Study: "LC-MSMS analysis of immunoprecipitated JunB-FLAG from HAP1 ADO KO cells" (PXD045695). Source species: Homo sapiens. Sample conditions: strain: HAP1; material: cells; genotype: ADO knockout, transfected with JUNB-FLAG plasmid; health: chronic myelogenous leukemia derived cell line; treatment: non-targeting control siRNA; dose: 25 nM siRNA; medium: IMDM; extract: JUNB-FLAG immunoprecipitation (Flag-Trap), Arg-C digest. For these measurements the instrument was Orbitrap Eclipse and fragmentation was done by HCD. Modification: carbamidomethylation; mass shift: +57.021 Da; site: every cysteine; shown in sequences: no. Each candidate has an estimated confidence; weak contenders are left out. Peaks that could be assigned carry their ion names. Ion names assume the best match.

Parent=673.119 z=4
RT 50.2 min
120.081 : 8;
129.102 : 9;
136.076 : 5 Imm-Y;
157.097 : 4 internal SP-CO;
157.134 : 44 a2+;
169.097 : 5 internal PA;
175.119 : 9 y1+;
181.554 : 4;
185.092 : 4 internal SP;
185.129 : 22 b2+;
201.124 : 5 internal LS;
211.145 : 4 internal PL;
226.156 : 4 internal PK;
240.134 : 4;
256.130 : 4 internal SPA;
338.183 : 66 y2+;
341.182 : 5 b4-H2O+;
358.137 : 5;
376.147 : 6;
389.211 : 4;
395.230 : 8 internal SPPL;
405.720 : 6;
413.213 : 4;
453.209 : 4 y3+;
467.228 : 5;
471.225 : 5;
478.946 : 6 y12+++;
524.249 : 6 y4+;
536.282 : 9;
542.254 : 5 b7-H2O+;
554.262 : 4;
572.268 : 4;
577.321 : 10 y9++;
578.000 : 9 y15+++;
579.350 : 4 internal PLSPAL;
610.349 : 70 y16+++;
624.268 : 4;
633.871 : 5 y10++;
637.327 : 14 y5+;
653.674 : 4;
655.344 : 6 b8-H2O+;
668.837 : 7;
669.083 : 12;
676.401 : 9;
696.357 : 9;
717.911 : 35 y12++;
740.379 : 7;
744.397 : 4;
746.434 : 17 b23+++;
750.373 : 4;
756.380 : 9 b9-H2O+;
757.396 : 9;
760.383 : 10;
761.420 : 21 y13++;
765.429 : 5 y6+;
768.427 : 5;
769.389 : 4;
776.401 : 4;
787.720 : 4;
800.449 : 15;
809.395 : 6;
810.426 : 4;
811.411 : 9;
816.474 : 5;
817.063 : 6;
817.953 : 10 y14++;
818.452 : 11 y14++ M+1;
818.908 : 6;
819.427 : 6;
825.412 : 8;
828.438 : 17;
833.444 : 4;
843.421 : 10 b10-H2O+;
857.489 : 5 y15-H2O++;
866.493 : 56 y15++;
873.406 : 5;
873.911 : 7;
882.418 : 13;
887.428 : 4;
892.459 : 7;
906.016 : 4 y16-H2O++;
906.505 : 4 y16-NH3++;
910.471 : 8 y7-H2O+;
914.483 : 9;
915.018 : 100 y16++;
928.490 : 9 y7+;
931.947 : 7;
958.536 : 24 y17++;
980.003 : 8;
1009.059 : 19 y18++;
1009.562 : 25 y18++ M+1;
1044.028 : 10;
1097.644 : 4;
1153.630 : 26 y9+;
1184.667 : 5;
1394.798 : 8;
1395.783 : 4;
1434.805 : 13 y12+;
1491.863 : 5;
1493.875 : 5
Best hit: ALSSGGSITSPPLSPALPKYKLADYR - 99%
PTMs: none; Formula: C122H197N31O37; Calculated mass: 2688.4487 Da; Intensity explained: 67%; Bonds covered: 17 of 25; Species: Homo sapiens; Residues whose order the peaks leave open: A1-L2, S3-I8, P15-A16, P18-K19